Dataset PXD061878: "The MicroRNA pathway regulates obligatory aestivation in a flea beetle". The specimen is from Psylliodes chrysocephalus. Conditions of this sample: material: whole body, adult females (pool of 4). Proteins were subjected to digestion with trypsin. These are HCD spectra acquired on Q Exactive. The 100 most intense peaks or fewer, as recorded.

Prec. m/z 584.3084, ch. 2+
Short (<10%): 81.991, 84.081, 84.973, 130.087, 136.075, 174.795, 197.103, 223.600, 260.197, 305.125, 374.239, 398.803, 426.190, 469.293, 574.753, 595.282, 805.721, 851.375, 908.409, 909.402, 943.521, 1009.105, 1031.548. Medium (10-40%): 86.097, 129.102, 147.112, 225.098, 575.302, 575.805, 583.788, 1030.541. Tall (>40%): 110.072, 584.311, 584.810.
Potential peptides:
1. HSELQQANLK - 99%
Modified residues: none | Elemental formula: C49H82N16O17 | Theoretical neutral mass: 1166.6044 Da | Precursor error: -1.8 ppm | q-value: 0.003 | Protein's organism: Psylliodes chrysocephalus | Measured neutral mass: 1166.602 Da | Order not fixed by the main ion series: E3-Q5, Q6-A7
Marked peaks: [(147.112, "y1"), (260.197, "y2"), (374.239, "y3"), (943.521, "y8"), (1030.541, "y9"), (225.098, "b2"), (595.282, "b5"), (129.102, "y1-H2O"), (130.087, "y1-NH3"), (197.103, "a2"), (575.302, "prec-H2O²⁺"), (584.311, "prec²⁺"), (84.081, "immonium K-NH3"), (86.097, "immonium L/I"), (110.072, "immonium H"), (575.805, "prec-H2O²⁺ 13C"), (584.810, "prec²⁺ 13C"), (1031.548, "y9 13C")]